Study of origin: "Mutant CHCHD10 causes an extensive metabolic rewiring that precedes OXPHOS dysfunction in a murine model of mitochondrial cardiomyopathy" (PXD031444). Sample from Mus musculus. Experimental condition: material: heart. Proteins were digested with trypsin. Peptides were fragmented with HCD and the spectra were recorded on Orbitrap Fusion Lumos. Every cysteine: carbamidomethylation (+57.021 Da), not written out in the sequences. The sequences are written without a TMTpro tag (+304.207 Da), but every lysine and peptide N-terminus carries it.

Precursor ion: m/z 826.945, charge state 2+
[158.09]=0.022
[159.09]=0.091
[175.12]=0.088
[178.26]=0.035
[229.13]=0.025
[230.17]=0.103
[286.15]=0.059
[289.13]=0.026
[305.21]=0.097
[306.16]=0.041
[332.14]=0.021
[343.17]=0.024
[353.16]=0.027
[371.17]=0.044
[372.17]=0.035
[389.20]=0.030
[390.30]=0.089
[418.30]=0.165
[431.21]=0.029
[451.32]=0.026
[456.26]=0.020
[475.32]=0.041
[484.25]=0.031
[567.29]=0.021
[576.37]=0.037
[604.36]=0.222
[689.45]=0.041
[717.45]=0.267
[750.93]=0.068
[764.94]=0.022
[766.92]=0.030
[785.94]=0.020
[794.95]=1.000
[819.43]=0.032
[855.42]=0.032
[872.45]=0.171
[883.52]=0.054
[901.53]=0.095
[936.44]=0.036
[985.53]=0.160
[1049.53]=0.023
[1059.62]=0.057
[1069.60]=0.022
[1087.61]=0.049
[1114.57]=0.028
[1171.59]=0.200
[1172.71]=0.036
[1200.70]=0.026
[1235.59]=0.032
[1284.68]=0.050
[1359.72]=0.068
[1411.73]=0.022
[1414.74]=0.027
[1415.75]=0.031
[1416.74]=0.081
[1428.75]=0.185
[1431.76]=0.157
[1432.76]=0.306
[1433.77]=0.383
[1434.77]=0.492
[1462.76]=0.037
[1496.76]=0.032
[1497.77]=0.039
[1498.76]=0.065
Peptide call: LGELPSWIM(ox)MR (high)
Bond coverage: 9 of 10
Organism: Mus musculus
Measured neutral mass: 1651.875 Da
Annotated peaks: 794.95 (p-CH4SO++), 717.45 (b4), 604.36 (b3), 1171.59 (y10-CH4SO), 872.45 (y7-CH4SO), 418.30 (b1), 985.53 (y8-CH4SO), 305.21 (tag ion), 901.53 (b6), 159.09 (W immonium), 390.30 (a1), 175.12 (y1), 1059.62 (a7), 883.52 (b6-H2O), 1087.61 (b7), 371.17 (int(PSW)), 475.32 (b2), 306.16 (y2), 689.45 (a4), 576.37 (a3), 936.44 (y7), 1235.59 (y10), 484.25 (int(LPSW)), 389.20 (y3-CH4SO), 1114.57 (y9-CH4SO), 353.16 (int(PSW-H2O)), 1200.70 (b8), 289.13 (y2-NH3), 1049.53 (y8), 158.09 (y1-NH3), 1069.60 (b7-H2O)